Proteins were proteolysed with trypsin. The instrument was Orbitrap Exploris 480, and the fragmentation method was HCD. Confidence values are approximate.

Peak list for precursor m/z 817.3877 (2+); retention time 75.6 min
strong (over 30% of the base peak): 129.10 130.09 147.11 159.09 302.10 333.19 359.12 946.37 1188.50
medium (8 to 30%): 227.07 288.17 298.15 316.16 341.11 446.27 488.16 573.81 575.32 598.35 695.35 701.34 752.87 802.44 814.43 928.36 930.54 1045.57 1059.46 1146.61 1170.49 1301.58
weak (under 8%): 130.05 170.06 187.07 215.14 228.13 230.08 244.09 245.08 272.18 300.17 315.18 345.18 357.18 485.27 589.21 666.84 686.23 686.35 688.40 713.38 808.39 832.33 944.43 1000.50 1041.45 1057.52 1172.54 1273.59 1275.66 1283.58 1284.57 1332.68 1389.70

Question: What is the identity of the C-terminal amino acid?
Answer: Lysine, K.

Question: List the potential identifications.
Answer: (+42.01)-SDGGETDKNIEIWK [99%]

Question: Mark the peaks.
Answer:
129.10 → y1-H2O
130.05 → b1
130.09 → y1-NH3
147.11 → y1
159.09 → imm. W
187.07 → internal-GE
227.07 → b2-H2O
228.13 → internal-NI
230.08 → internal-DGG
244.09 → internal-GGE
245.08 → b2
272.18 → internal-IW-CO
300.17 → internal-IW
302.10 → b3
315.18 → y2-H2O
316.16 → y2-NH3
333.19 → y2
341.11 → b4-H2O
345.18 → internal-TDK
357.18 → internal-NIE
359.12 → b4
446.27 → y3
485.27 → internal-KNIE
488.16 → b5
573.81 → y9(2+)
575.32 → y4
589.21 → b6
666.84 → y11(2+)
686.23 → b7-H2O
686.35 → y12-H2O(2+)
688.40 → y5
695.35 → y12(2+)
752.87 → y13(2+)
802.44 → y6
808.39 → parent-H2O(2+)
832.33 → b8
928.36 → b9-H2O
930.54 → y7
946.37 → b9
1041.45 → b10-H2O
1045.57 → y8
1059.46 → b10
1146.61 → y9
1170.49 → b11-H2O
1188.50 → b11
1273.59 → a12
1275.66 → y10
1283.58 → b12-H2O
1284.57 → b12-NH3
1301.58 → b12
1332.68 → y11
1389.70 → y12